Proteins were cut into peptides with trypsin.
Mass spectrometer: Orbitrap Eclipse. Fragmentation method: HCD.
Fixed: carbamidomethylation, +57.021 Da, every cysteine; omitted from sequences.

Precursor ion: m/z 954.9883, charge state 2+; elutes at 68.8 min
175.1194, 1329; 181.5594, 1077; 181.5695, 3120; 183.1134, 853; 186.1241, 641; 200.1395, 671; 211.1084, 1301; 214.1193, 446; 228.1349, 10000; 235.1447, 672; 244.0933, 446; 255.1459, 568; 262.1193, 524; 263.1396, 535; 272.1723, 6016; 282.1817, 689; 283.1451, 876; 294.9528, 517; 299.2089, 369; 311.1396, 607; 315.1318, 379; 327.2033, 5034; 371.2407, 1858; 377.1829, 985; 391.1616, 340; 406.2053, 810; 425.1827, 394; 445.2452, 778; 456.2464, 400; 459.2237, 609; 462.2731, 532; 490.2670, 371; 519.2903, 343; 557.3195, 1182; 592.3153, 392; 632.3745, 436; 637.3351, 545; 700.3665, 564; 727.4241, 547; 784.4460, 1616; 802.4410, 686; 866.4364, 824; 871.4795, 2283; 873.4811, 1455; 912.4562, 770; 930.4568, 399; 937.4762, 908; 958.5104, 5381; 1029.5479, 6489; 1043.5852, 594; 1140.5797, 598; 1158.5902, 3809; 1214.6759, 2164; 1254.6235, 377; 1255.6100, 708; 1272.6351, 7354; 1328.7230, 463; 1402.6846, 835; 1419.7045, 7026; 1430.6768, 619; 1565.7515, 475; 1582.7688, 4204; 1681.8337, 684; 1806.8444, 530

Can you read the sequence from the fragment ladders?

Precursor neutral mass is 1907.962 Da (m/z 954.9883, charge state 2+).

Start at 19.018 (water plus a proton) and follow the y series from the C-terminus:
y1 175.1194: +156.1016 = R
y2 272.1723: +97.0529 = P
y3 371.2407: +99.0684 = V
y4 557.3195: +186.0788 = W
y ion 727.4241: +170.1046 = a gap that may be A + V, or G + L/I (this step gives no order)
y ion 784.4460: +57.0219 = G
y ion 871.4795: +87.0335 = S
y ion 958.5104: +87.0309 = S
y ion 1029.5479: +71.0375 = A
y ion 1158.5902: +129.0423 = E
y ion 1272.6351: +114.0449 = N
y ion 1419.7045: +147.0694 = F
y ion 1582.7688: +163.0643 = Y
y ion 1681.8337: +99.0649 = V
MH+ - last y ion: 227.14 = a gap that may be A + R, or L/I + N, or Q + V (this step gives no order)

Here is the b series, read from the N-terminus and starting from a proton (1.007):
b2 228.1349: +227.1276 = a gap that may be A + R, or L/I + N, or Q + V (this step gives no order)
b3 327.2033: +99.0684 = V
b4 490.2670: +163.0637 = Y
b5 637.3351: +147.0681 = F

That gives [227.1276 Da]VYFNEASSG[170.1046 Da]WVPR; these steps do not settle the rest.

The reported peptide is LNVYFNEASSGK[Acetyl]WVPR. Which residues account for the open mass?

The gap of 227.1276 is LN, calculated 227.127.
The gap of 170.1046 is K[Acetyl], calculated 170.106.
The peptide's calculated mass is 1907.953 Da.

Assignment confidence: 99%
Peak identities: 228.13 = b2, 1272.64 = y11, 1419.70 = y12, 1029.55 = y9, 272.17 = y2, 958.51 = y8, 327.20 = b3, 1582.77 = y13, 1158.59 = y10, 871.48 = y7, 371.24 = y3, 784.45 = y6, 175.12 = y1, 211.11 = b2-NH3, 557.32 = y4, 377.18 = int(NVY), 283.15 = int(YF-CO), 1402.68 = y12-NH3, 1255.61 = y11-NH3, 1681.83 = y14, 235.14 = int(VY-CO), 200.14 = a2, 186.12 = int(NV-CO), 311.14 = int(YF), 1140.58 = y10-H2O, 255.15 = y2-NH3, 727.42 = y5, 637.34 = b5, 263.14 = int(VY), 462.27 = a4, 262.12 = int(FN), 1565.75 = y13-NH3, 214.12 = int(NV), 244.09 = int(NE), 425.18 = int(YFN), 315.13 = int(NEA), 1254.62 = y11-H2O, 490.27 = b4, 299.21 = a3, 391.16 = int(FNE)